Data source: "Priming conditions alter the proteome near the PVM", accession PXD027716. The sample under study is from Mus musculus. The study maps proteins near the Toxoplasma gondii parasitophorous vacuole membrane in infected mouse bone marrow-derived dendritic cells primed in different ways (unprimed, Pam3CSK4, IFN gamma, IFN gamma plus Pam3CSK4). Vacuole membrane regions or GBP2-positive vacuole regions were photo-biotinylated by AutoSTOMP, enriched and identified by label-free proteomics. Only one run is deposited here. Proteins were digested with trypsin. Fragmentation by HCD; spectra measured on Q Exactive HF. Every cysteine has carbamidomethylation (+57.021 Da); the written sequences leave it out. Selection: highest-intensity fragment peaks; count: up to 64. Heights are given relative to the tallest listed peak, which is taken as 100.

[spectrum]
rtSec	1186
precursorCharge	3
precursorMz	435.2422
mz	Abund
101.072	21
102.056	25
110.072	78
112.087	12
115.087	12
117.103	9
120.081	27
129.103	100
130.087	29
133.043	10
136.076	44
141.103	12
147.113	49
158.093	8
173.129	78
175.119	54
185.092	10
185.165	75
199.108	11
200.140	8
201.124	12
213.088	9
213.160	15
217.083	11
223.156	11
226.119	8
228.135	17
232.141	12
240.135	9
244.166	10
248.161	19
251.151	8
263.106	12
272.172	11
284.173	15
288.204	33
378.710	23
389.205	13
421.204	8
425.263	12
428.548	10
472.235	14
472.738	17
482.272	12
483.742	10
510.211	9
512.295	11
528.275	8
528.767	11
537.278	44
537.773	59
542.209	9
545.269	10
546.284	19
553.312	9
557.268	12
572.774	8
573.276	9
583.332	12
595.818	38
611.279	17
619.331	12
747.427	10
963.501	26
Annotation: 147.113 y1 +K, 248.161 y2 +T, 619.331 y5 +EEL, 747.427 y6 +K, 963.501 y8 +SE, 546.284 y9^2+ +Q, 595.818 y10^2+ +V, 213.160 b2 +IV, 129.103 y1-H2O, 130.087 y1-NH3, 537.278 y9-H2O^2+, 537.773 y9-NH3^2+, 185.165 a2, 101.072 immonium Q, 102.056 immonium E
Shortlist:
1) IVQSEKEELTK - 99%
Modified residues: none | Error: +1.3 ppm | Explained intensity: 40% | Backbone bonds with an ion: 7 of 10 | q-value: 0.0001 | Source protein: Golgin subfamily A member 4 (Golga4, Q91VW5) | Position in protein: 1097-1107 | Taxon: Mus musculus | Precursor neutral mass: 1302.705 Da